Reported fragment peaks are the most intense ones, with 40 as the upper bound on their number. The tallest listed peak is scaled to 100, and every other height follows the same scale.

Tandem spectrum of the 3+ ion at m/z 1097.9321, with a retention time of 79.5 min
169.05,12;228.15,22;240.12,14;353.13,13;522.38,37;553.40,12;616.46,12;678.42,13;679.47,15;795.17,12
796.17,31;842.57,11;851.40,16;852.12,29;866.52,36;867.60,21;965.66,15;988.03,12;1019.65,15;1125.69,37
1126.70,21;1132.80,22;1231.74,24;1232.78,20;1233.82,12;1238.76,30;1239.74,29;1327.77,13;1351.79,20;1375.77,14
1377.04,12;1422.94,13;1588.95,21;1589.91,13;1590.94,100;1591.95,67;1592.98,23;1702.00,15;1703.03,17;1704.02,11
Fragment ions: y4 (522.38), y6 (678.42), y8 (866.52), y9 (965.66), y10 (1125.69), y11 (1238.76), y12 (1351.79), y13 (1422.94), y15 (1590.94), y15^2 (796.17), y19^2 (988.03), b6^2 (353.13), b9 (1019.65), b10 (1132.80), b11 (1231.74), b11^2 (616.46), b13 (1375.77), b15 (1588.95), b15^2 (795.17), b16 (1702.00), b16^2 (851.40), b16-H2O^2 (842.57), b27-H2O^2 (1377.04), y8 isotope (867.60), y10 isotope (1126.70), b11 isotope (1232.78), y11 isotope (1239.74), y15 isotope (1591.95), b16 isotope (1703.03)
ID: IQVEHPVSELVSGVNLPAALLC[+57.0215]VGMGVPLHR
Reliability: high, 99%
Close rivals: none close
Calculated mass: 3290.7632 Da | Error: +3.4 ppm | Share of listed intensity explained: 80% | From protein: Acetyl-CoA carboxylase, putative (Tb08.10K10.720, Q57YR7) | Protein positions: 350-380 | Organism: Trypanosoma brucei | Observed mass: 3290.774 Da

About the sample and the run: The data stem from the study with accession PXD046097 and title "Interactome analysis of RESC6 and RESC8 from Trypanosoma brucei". This sample is of Trypanosoma brucei origin. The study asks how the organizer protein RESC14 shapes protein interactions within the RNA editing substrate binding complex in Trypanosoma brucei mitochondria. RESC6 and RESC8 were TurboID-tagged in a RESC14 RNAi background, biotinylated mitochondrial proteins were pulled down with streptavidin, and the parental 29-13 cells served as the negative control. Sample details: strain: procyclic form 29-13; material: mitochondrial extract; extract: streptavidin pulldown of biotinylated proteins; genotype: RESC6-TurboID, RESC14 RNAi. Protease used: trypsin. The measurements used Orbitrap Fusion Lumos as the mass spectrometer and HCD for fragmentation. Fragment tolerance: 0.5 m/z.